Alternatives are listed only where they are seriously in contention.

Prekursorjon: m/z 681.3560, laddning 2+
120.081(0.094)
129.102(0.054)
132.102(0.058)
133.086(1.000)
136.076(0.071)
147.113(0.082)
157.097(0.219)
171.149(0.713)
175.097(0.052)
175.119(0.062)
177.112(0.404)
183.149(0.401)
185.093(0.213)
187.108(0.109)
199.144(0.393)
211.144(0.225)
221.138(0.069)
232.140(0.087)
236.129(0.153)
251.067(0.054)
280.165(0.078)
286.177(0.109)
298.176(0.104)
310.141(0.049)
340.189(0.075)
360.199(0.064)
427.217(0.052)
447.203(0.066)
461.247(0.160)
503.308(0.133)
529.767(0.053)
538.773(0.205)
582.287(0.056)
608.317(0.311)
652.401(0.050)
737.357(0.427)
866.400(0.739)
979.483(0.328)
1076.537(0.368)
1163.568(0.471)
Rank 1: VVSPLEEFTQGR
Est. probability: 99%
Next best: none found
Intensity explained: 73%; Residues whose order the peaks leave open: none
Annotated peaks: {"175.12": "y1", "232.14": "y2", "360.20": "y3", "461.25": "y4", "608.32": "y5", "737.36": "y6", "866.40": "y7", "979.48": "y8", "1076.54": "y9", "538.77": "y9++", "1163.57": "y10", "582.29": "y10++", "199.14": "b2", "286.18": "b3", "529.77": "y9-H2O++", "171.15": "a2", "157.10": "int(SP-CO)", "183.15": "int(PL-CO)", "185.09": "int(SP)", "187.11": "int(VS)", "211.14": "int(PL)", "280.17": "int(SPL-H2O)", "298.18": "int(SPL)", "340.19": "int(PLE)", "427.22": "int(SPLE)", "120.08": "F immonium"}

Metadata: The enzyme used for digestion was trypsin.